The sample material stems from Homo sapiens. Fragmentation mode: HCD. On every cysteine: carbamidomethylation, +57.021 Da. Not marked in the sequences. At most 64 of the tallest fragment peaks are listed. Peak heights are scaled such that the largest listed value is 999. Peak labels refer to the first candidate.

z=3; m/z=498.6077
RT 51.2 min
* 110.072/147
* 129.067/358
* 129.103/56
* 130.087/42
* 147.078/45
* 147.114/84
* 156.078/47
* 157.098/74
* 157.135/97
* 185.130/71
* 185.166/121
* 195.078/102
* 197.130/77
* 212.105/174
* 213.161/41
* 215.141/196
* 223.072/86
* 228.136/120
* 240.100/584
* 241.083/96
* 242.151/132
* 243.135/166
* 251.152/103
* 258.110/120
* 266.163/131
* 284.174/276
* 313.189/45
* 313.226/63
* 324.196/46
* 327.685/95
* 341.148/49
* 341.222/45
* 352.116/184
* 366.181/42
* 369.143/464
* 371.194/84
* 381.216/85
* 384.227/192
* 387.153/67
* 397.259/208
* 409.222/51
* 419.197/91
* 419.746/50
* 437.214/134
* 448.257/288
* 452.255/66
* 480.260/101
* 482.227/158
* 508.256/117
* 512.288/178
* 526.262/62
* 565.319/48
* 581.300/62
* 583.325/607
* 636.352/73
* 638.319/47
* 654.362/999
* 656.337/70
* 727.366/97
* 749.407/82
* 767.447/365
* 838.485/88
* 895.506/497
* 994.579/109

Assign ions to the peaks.
y1+ +K (147.114); y2+ +H (284.174); y3+ +L (397.259); y4+ +D (512.288); y5+ +A (583.325); y6+ +A (654.362); y6++ (327.685); y7+ +L (767.447); y7++ (384.227); y8+ +A (838.485); y8++ (419.746); y9+ +G (895.506); y9++ (448.257); y10+ +V (994.579); b2+ +EQ (258.110); b3+ +E (387.153); b7+ (727.366); y1-H2O+ (129.103); y1-NH3+ (130.087); y2-H2O+ (266.163); y5-H2O+ (565.319); y6-H2O+ (636.352); b2-H2O+ (240.100); b2-NH3+ (241.083); b3-H2O+ (369.143); b4-H2O+ (482.227); b5-H2O+ (581.300); b6-H2O+ (638.319); internal GA (129.067); internal VG (157.098); internal AL-CO (157.135); internal AL (185.130); internal LV-CO (185.166); internal LV (213.161); internal EL-CO (215.141); internal VGA (228.136); internal GAL (242.151); internal EL (243.135); internal LH (251.152); internal GALA (313.189); internal LVGA (341.222); internal DLH (366.181); internal QEL (371.194); H immonium (110.072)

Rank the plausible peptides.
EQELVGALAADLHK
Chance of being right: 99%

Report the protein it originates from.
Aldehyde dehydrogenase, dimeric NADP-preferring (ALDH3A1, P30838), residues 41 to 54.

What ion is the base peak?
The m/z 654.362 peak is y6+, meaning the last 6 residues (AADLHK), charge 1+.

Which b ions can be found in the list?
b2, b3 and b7.